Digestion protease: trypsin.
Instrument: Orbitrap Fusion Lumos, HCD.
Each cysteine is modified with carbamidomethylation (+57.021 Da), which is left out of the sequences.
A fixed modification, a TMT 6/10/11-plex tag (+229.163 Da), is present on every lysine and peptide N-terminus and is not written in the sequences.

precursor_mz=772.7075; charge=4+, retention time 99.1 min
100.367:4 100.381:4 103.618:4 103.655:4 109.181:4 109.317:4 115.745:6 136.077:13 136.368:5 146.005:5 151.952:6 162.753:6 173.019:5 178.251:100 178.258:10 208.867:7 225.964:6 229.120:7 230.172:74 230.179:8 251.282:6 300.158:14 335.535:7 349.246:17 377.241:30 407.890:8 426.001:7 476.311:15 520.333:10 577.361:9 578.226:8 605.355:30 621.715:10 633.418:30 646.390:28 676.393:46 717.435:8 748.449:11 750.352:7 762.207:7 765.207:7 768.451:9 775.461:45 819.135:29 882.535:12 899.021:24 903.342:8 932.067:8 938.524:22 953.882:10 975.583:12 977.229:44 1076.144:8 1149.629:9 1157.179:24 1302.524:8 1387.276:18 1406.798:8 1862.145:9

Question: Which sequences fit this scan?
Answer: FVEAVYTVSVKDGEKDLGSK [99%]

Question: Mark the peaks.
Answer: immonium Y 136.077, internal-VE 229.120, intact tag 230.172, internal-VEA 300.158, a1 349.246, b1 377.241, b2 476.311, y3 520.333, a3 577.361, b3 605.355, y11³⁺ 621.715, y4 633.418, y8²⁺ 646.390, b4 676.393, y14³⁺ 717.435, y5 748.449, p-NH3⁴⁺ 768.451, b5 775.461, b16³⁺ 819.135, y10²⁺ 882.535, b12²⁺ 899.021, y11²⁺ 932.067, b6 938.524, y12²⁺ 975.583, y15²⁺ 1157.179, y9 1406.798

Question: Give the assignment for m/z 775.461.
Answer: You are looking at b5 at m/z 775.461, which corresponds to the first 5 residues (FVEAV), charge 1+.

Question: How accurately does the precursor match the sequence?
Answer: The computed m/z is 772.6991; the error is therefore +10.8 ppm.

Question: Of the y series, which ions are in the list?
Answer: y3, y4, y5, y8, y9, y10, y11, y12, y14 and y15.

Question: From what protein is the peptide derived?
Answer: Putative cell wall binding repeat 2-containing protein (Dhaf_4483, B8FWI6), residues 369 to 388.